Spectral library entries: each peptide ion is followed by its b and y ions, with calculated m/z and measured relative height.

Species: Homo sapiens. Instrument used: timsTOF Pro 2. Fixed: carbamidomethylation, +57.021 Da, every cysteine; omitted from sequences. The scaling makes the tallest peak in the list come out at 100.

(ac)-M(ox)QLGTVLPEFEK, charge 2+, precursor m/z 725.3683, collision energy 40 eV
318.112 6 b2
552.266 72 y4
649.319 100 y5
688.333 58 b6
762.403 93 y6
801.417 57 b7
962.519 52 y8
1132.625 38 y10
1174.581 79 b10

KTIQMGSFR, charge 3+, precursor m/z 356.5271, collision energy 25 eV
322.187 73 y2
343.234 55 b3
409.219 33 y3
466.241 100 y4
471.293 60 b4
597.281 64 y5
602.333 51 b5
725.340 34 y6

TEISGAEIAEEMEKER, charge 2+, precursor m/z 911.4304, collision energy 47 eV
344.182 55 b3
431.214 90 b4
559.272 100 b6
561.299 77 y4
688.315 62 b7
692.340 53 y5
801.399 43 b8
821.382 86 y6
872.436 50 b9
950.425 89 y7
1001.479 39 b10
1021.462 89 y8
1134.546 69 y9
1263.589 63 y10
1334.626 35 y11
1390.604 38 b13
1391.647 42 y12
1478.679 57 y13

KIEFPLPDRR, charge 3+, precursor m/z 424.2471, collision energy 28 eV
331.220 31 y2
371.229 29 b3
377.222 48 y6 2+
450.756 36 y7 2+
515.277 100 y8 2+
518.297 27 b4
543.300 43 y4
571.819 74 y9 2+
615.350 21 b5
656.384 23 y5
753.437 65 y6
900.505 18 y7
940.514 10 b8

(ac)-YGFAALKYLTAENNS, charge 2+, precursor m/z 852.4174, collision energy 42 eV
263.103 93 b2
334.136 78 y3
410.171 79 b3
481.208 62 b4
1152.589 60 y10
1223.627 100 y11
1370.699 23 b12